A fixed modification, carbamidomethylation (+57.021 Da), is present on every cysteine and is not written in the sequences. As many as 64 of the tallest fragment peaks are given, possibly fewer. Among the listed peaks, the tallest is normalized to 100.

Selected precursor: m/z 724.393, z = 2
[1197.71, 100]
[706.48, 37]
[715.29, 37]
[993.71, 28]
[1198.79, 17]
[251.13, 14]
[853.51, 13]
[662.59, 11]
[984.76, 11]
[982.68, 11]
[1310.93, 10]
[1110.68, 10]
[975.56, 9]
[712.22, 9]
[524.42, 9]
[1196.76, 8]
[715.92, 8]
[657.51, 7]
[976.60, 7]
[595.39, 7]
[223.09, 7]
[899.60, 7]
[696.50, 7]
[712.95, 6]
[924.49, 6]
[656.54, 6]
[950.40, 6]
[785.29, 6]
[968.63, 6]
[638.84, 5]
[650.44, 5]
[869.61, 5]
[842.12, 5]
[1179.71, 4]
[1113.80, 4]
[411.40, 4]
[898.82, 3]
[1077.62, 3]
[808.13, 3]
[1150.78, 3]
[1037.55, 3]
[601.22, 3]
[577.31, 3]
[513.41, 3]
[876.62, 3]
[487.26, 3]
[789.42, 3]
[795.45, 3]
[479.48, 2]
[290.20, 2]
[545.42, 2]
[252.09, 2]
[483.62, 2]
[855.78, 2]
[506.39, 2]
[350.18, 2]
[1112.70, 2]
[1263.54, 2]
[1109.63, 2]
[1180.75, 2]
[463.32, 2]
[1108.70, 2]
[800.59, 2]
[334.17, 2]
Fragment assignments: y3 at 411.40 | y4 at 524.42 | y7 at 853.51 | y8 at 982.68 | y9 at 1110.68 | y10 at 1197.71 | y11 at 1310.93 | b2 at 251.13 | b5 at 595.39 | b7 at 795.45 | b8 at 924.49 | b9 at 1037.55 | b10 at 1150.78 | y4-H2O at 506.39 | y10-H2O at 1179.71 | b5-H2O at 577.31 | a6 at 696.50 | b6-H2O or y6-H2O at 706.48 | precursor-H2O²⁺ at 715.29 | y10 isotope at 1198.79
Top hit: HISQEEAELLLR[Label:13C(6)15N(4)]
ID confidence: very high, 99%
Other contenders: none found
Monoisotopic mass: 1446.7706 Da
Protein match: assimilatory sulfite reductase (NADPH) (NWMN_2518, A0A0H3KFA9)
Residues: 602-613
Species: Staphylococcus aureus
Measured neutral mass: 1446.771 Da

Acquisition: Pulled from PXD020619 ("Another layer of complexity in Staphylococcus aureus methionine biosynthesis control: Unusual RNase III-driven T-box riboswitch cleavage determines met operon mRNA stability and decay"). The sample was taken from Staphylococcus aureus subsp. aureus str. Newman. The proteins underwent trypsin digestion. Fragments were measured at unit resolution, so match them within 0.5 m/z.